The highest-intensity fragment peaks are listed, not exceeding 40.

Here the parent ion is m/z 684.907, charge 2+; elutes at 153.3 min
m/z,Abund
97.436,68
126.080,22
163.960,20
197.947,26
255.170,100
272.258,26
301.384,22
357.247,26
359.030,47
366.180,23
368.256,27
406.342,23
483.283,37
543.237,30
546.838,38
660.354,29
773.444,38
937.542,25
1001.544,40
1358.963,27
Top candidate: [Formyl]-IILDLISESPIK
Estimated probability: 90%
PTMs: formylation on the N-terminus | Elemental formula: C63H109N13O20 | Monoisotopic mass: 1367.7912 Da | Share of listed intensity explained: 43% | Backbone bonds with an ion: 6 of 11 | Precursor neutral mass: 1367.799 Da
Fragment ions:
255.170 → b2
1001.544 → y9
773.444 → y7
483.283 → b4
660.354 → y6
368.256 → b3
357.247 → y3

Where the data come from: The sample was sourced from Mus musculus. The proteins were cleaved with trypsin. Measured on Q Exactive Plus (HCD).